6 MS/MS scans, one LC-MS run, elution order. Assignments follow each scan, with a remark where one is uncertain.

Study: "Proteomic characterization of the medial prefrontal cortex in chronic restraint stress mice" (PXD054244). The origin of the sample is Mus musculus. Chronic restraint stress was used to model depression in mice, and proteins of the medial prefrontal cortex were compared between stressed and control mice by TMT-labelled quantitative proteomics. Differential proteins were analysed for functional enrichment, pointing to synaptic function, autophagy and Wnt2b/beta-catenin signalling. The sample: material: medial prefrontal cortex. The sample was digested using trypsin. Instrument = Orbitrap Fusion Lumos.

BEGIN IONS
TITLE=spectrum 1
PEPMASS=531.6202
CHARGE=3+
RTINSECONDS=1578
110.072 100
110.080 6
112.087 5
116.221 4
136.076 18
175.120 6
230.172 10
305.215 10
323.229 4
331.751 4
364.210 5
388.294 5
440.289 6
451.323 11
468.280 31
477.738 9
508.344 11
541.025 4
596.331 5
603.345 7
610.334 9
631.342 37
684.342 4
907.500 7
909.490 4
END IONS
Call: [TMTpro]-YYHADMGK[TMTpro]
Reliability: 0.80
Peaks accounted for:
* 110.072 = imm. H
* 136.076 = imm. Y
* 305.215 = cleaved tag
* 440.289 = a(1)+
* 451.323 = y(1)+
* 468.280 = b(1)+
* 477.738 = b(5)++
* 508.344 = y(2)+
* 603.345 = a(2)+
* 631.342 = b(2)+

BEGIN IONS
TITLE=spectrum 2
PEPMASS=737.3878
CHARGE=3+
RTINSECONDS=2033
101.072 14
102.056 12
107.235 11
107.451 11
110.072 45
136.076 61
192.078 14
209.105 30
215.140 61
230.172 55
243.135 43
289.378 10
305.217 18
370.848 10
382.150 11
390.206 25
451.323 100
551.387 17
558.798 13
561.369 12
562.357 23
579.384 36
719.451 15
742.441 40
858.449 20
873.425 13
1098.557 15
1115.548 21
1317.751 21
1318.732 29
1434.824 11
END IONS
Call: unknown

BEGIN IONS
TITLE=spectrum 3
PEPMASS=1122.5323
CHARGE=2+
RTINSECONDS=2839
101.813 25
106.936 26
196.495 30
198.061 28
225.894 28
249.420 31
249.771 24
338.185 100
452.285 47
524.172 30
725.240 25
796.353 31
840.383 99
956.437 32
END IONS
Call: no reliable match

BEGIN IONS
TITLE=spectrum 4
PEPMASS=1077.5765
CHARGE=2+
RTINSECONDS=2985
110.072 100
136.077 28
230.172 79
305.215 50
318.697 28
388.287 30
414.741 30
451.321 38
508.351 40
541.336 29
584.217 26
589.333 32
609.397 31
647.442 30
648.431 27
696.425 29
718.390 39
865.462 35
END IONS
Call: not identified

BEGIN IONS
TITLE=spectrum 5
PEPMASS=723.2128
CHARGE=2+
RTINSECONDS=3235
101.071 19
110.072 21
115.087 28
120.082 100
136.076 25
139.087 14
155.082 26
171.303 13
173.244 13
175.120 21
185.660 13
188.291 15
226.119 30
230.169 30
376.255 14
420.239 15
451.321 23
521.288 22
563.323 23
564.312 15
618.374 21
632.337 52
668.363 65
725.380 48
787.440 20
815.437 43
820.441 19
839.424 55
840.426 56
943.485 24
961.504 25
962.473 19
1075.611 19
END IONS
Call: not identified

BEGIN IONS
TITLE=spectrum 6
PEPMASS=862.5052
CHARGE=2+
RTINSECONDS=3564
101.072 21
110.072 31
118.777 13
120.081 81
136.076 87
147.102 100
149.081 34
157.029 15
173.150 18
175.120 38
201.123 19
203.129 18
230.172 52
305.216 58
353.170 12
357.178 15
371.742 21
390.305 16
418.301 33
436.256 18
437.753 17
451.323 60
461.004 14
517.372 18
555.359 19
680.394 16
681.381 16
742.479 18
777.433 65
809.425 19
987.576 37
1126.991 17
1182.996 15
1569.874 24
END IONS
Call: unassigned